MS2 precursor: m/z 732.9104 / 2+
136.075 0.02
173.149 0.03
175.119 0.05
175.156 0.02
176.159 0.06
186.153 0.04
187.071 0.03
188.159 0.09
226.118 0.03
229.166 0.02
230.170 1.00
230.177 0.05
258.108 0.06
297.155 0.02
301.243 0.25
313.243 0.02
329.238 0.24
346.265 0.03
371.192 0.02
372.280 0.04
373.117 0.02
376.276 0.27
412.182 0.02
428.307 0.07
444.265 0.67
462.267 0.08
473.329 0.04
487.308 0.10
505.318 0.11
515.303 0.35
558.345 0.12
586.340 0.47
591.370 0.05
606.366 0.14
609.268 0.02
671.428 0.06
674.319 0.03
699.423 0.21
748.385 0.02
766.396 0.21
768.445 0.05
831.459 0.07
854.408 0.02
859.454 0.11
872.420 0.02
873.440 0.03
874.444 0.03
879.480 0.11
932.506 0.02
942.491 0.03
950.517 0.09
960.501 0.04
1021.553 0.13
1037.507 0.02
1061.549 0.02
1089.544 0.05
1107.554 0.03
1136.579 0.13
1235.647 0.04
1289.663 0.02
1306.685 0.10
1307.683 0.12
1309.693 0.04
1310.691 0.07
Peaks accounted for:
- whole tag, 230.170
- b2, 444.265
- b4, 586.340
- b3, 515.303
- y1, 376.276
- a1, 301.243
- b1, 329.238
- b5, 699.423
- y4, 766.396
- y3, 606.366
- y7, 1021.553
- y8, 1136.579
- a4, 558.345
- y5, 879.480
- y2, 505.318
- b6, 859.454
- a3, 487.308
- y6, 950.517
- a6, 831.459
- a5, 671.428
- internal DAA, 258.108
- b8, 1089.544
- b7, 960.501
- internal DA, 187.071
- b7-18, 942.491
- internal DAAL, 371.192
- y6-18, 932.506
- a8, 1061.549
- y4-18, 748.385
Likeliest peptide: [TMT6plex]-VDAALC[Carbamidomethyl]TEK[TMT6plex]
Conf.: almost certain
Modifications: a TMT 6/10/11-plex tag on the N-terminus, carbamidomethylation on C6 and a TMT 6/10/11-plex tag on K9
Molecular formula: C57[13C]8H111N13[15N]2O20S
Calculated mass: 1463.8060 Da
Precursor mass error: +0.2 ppm
Cleavages seen: 8 of 8
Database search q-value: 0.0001
Observed mass: 1463.806 Da

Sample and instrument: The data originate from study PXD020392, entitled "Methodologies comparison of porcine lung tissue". The sample material stems from Sus scrofa domesticus. Proteolysis: trypsin. Run on Orbitrap Fusion Lumos, fragmented with HCD.